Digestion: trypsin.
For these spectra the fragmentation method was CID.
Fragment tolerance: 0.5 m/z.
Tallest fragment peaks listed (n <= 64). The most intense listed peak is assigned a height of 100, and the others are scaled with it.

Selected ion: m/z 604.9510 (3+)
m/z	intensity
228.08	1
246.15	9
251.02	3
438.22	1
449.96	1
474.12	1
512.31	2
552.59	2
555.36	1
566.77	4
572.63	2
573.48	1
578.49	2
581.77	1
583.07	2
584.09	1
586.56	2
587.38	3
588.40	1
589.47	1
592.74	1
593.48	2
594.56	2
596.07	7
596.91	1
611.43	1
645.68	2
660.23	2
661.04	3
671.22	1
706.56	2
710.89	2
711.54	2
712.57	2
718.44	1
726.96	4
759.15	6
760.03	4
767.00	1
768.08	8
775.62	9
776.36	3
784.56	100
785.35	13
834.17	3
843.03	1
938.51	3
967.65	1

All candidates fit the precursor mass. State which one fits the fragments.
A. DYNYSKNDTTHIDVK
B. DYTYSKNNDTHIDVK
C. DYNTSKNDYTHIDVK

Option C, DYNTSKNDYTHIDVK.

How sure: 99%
Annotation: {"y2": 246.15, "y6": 712.57, "y12++": 710.89, "y13++": 768.08, "y14+++": 566.77, "b8": 938.51, "b12++": 726.96, "b13++": 784.56, "b14++": 834.17, "y13-H2O++": 759.15, "b13-H2O++": 775.62}